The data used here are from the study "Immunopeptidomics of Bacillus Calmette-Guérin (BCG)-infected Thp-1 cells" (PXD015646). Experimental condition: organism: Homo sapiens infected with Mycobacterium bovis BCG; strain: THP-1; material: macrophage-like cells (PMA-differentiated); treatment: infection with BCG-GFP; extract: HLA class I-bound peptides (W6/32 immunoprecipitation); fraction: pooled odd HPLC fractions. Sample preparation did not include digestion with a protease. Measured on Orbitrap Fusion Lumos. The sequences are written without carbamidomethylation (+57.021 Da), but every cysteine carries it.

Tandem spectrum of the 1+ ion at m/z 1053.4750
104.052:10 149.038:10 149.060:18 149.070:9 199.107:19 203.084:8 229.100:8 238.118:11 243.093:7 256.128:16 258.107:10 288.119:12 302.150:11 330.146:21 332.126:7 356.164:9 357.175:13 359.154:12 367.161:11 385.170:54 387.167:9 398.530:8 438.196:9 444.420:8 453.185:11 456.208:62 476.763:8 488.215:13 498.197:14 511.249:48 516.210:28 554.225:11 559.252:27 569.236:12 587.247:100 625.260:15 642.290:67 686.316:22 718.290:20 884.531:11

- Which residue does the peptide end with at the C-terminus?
  It is phenylalanine (F).

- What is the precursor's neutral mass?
  Subtract 1.00728 from the m/z and multiply the result by 1: 1052.468 Da.

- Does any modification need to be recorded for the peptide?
  No, there is none to report.

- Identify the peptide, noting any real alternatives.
  1. MPTGEAMVAF: confident

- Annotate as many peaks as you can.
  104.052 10 imm M
149.038 10 ?
149.060 18 ?
149.070 9 ?
199.107 19 ?
203.084 8 ?
229.100 8 b2
238.118 11 int(PTG-H2O)
243.093 7 ?
256.128 16 int(PTG)
258.107 10 int(GEA)
288.119 12 int(TGE)
302.150 11 a3
330.146 21 b3
332.126 7 int(EAM)
356.164 9 ?
357.175 13 ?
359.154 12 int(TGEA)
367.161 11 ?
385.170 54 int(PTGE)
387.167 9 b4
398.530 8 ?
438.196 9 ?
444.420 8 ?
453.185 11 ?
456.208 62 int(PTGEA)
476.763 8 ?
488.215 13 a5
498.197 14 b5-H2O
511.249 48 ?
516.210 28 b5
554.225 11 ?
559.252 27 a6
569.236 12 b6-H2O
587.247 100 b6
625.260 15 ?
642.290 67 ?
686.316 22 ?
718.290 20 b7
884.531 11 ?

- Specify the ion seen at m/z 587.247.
  m/z 587.247 = b6; the first 6 residues (MPTGEA), charge 1+.

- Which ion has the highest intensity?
  The ion b6 gives the peak at m/z 587.247; it corresponds to the first 6 residues (MPTGEA), charge 1+.

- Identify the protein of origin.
  RNA-binding protein 12 (RBM12, Q9NTZ6, Homo sapiens), residues 895 to 904.

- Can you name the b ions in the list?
  b2, b3, b4, b5, b6 and b7.